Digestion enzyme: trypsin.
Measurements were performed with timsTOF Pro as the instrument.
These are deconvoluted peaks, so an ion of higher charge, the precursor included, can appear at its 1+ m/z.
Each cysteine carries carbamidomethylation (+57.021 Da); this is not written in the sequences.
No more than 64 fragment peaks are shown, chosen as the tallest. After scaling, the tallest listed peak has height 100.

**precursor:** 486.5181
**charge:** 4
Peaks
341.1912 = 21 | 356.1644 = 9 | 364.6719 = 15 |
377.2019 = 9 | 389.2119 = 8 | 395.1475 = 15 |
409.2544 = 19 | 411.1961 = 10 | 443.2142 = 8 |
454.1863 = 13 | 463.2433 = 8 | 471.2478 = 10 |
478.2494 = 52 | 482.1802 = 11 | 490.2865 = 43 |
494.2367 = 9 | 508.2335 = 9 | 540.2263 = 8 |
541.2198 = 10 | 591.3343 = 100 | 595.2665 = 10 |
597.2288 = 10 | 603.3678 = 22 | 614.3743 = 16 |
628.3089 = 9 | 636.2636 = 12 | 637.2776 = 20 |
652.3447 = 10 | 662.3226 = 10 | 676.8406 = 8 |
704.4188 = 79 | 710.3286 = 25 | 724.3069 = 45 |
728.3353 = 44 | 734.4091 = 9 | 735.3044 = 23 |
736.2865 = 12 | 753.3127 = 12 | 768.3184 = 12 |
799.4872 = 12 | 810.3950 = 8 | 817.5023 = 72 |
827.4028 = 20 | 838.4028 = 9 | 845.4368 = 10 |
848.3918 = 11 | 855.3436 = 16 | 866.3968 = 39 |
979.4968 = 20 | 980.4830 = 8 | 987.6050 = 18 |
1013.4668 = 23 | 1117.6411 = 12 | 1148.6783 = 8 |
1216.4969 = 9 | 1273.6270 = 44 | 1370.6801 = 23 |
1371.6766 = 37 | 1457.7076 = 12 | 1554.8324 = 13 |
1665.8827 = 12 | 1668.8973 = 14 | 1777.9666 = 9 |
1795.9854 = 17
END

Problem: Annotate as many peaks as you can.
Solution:
| m/z | ion |
|---|---|
| 341.1912 | y3 +HGK |
| 478.2494 | y4 +H |
| 591.3343 | y5 +I |
| 704.4188 | y6 +I |
| 817.5023 | y7 +L |
| 409.2544 | y7++ |
| 987.6050 | y9 +GI |
| 1554.8324 | y14 |
| 1795.9854 | y16 +IQ |
| 728.3353 | b6 |
| 364.6719 | b6++ |
| 827.4028 | b7 +V |
| 1013.4668 | b9 +EG |
| 1777.9666 | y16-H2O |
| 710.3286 | b6-H2O |
| 494.2367 | int(IQHD) |

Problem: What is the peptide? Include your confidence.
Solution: FIQHDSVEGILIIHHGK
Confidence: 99%

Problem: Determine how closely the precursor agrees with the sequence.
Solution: m/z calculated: 486.5179. Resulting error: +0.4 ppm.